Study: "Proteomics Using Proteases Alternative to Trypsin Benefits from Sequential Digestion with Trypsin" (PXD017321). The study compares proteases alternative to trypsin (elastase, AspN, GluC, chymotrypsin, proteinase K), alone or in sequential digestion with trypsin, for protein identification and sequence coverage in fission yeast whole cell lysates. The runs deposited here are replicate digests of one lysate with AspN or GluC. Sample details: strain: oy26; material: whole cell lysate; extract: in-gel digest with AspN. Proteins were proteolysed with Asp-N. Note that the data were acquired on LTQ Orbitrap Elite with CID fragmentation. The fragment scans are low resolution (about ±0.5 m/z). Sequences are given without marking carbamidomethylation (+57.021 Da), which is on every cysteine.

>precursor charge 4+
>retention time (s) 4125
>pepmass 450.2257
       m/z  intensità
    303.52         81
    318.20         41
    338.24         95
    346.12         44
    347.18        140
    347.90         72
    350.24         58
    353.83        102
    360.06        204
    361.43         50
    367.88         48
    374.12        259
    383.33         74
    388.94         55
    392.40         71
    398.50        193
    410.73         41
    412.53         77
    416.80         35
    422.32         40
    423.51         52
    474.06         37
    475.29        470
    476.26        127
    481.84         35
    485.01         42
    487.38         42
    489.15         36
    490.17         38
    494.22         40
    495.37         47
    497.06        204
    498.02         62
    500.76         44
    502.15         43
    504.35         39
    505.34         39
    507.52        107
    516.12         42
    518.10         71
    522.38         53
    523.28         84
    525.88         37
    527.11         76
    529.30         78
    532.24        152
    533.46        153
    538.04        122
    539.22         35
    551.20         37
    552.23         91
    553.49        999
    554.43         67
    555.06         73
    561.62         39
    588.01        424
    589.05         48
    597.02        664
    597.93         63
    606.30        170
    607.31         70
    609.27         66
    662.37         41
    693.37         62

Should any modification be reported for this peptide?
Nope.

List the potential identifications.
DYNRIRSSISMNRW, firm

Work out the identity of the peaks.
b9²⁺ = 553.49 | b10²⁺ = 597.02 | y3 = 475.29 | b10-H2O²⁺ = 588.01 | b8²⁺ = 497.06 | b10³⁺ = 398.50 | y4 = 606.30 | b4-NH3 or b13³⁺ = 532.24 | y5²⁺ = 347.18 | y3 M+1 = 476.26 | y12³⁺ = 507.52 | y4 M+1 = 607.31 | y5 = 693.37

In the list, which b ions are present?
b8, b9 and b10.

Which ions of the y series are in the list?
y3, y4, y5 and y12.